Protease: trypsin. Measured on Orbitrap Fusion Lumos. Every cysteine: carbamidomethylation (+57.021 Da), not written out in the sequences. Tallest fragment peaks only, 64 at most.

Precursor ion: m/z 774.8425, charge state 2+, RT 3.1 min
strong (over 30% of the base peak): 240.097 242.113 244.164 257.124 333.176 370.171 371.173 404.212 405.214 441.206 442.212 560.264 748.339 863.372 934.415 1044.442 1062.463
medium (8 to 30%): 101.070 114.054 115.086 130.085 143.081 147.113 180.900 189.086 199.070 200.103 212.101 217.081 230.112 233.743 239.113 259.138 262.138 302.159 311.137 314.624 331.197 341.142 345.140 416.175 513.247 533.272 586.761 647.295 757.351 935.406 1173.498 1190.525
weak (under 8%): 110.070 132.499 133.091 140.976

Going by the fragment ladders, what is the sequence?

In neutral form, the 2+ precursor at m/z 774.8425 has a mass of 1547.670 Da.

y fragments, read from the C-terminus, starting with one water and one proton (19.018):
y1 147.113: +128.095 = K
y2 244.164: +97.051 = P
y3 331.197: +87.033 = S
y? 560.264: +229.067 = maybe D + N; order not shown
y? 647.295: +87.031 = S
y? 748.339: +101.044 = T
y? 863.372: +115.033 = D
y? 934.415: +71.043 = A
y? 1062.463: +128.048 = Q
y? 1190.525: +128.062 = Q
The gap from the last y ion to the whole peptide (MH+) is 358.15, which corresponds to a stretch that the mass alone does not identify

Start at 1.007 (a proton) and follow the b series from the N-terminus:
b2 143.081: +142.074 = tentatively A + A
b3 230.112: +87.031 = S

Across the two ladders, b 230.112 to the complement of y 1190.525: 129.05 = E

These steps get as far as [gap 142.074]SEQQADTS[gap 229.067]SPK, leaving the gaps open.

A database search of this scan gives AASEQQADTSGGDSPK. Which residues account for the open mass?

142.074: AA, 142.074 by calculation
229.067: GGD, 229.070 by calculation
Peptide mass: 1547.670 Da (calculated).

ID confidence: confident, 99%
Peak assignments: imm Q = 101.07, a2 = 115.09, y1-NH3 = 130.09, b2 = 143.08, y1 = 147.11, TS internal = 189.09, SE-H2O internal = 199.07, QA internal = 200.10, b3-H2O = 212.10, SE internal = 217.08, b3 = 230.11, y2 = 244.16, QQ internal = 257.12, y3 = 331.20, b4-H2O = 341.14, SEQ internal = 345.14, ASEQ internal = 416.18, y6 = 560.26, y12-H2O²⁺ = 586.76, y7 = 647.30, y8 = 748.34, y9 = 863.37, y10 = 934.42, y11-H2O = 1044.44, y11 = 1062.46, y12-NH3 = 1173.50, y12 = 1190.53